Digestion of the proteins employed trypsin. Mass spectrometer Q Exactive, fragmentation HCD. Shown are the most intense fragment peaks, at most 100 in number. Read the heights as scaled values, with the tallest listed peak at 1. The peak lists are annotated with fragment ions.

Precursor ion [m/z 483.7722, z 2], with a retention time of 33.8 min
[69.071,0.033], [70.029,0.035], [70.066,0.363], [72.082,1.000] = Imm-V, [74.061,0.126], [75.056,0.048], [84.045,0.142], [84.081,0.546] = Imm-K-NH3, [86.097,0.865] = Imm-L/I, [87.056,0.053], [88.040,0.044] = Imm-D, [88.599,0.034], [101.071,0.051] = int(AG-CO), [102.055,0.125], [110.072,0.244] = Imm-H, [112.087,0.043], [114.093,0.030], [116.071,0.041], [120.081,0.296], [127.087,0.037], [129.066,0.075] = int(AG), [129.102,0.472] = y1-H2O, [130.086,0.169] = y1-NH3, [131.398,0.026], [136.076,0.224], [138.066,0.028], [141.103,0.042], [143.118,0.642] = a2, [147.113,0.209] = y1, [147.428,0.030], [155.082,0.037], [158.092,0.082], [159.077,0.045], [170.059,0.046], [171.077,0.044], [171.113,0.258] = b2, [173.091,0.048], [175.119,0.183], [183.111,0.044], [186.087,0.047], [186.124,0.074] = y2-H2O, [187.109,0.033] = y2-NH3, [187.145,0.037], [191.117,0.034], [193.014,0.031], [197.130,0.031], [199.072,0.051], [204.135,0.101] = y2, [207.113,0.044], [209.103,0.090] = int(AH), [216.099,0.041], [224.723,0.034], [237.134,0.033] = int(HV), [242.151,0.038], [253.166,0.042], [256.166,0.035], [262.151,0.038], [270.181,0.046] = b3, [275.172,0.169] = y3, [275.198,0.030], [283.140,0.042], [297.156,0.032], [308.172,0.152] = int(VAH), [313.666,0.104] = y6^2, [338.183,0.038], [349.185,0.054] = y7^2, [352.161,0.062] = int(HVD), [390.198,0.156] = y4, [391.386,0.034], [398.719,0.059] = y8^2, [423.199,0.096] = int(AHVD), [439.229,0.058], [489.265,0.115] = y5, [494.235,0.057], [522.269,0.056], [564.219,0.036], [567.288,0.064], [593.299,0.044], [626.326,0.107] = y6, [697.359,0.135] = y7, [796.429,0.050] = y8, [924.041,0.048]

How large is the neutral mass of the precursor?
A neutral mass of 965.530 Da follows from (m/z − 1.00728) × 2.

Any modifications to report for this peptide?
No, none.

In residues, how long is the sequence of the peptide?
A total of 10 residues.

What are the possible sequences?
  GIVAHVDAGK (99%)

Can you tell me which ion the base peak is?
m/z 72.082: Imm-V, the immonium ion of valine.